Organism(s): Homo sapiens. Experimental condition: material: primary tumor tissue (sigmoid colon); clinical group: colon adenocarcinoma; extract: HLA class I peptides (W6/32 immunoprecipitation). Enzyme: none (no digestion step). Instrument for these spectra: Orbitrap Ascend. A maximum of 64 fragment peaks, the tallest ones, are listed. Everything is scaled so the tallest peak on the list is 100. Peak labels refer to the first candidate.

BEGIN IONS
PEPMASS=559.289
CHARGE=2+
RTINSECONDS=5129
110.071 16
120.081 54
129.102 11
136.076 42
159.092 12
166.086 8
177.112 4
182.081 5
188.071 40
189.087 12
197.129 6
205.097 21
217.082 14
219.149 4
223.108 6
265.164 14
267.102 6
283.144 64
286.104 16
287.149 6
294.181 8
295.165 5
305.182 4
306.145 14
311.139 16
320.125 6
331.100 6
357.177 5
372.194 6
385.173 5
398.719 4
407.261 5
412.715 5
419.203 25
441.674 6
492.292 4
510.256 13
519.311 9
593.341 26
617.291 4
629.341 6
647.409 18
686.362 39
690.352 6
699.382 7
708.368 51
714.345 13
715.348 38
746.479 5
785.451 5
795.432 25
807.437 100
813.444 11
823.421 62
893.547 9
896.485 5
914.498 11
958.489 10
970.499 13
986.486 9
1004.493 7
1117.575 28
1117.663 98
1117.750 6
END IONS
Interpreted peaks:
mz,ion
166.086,y1 +F
492.292,y4 +VRA
593.341,y5 +T
708.368,y6 +D
807.437,y7 +V
970.499,y8 +Y
311.139,b2 +FY
690.352,y6-18
283.144,a2
1117.575,precursor
120.081,imm F
136.076,imm Y
Possible identities:
  FYVDTVRAF | 99%
Modifications: none
Molecular formula: C54H76N12O14
Calculated monoisotopic mass: 1116.5604 Da
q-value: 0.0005
Protein match: DNA polymerase epsilon catalytic subunit A (POLE, Q07864)
Order not shown by the fragments: V6-A8
Probable co-eluting peptide: RFDPLGHYL (2+, m/z 559.29): y2 295.165, b3 419.203, b5 629.341, b6 686.362, y6 699.382, b7 823.421, b8 986.486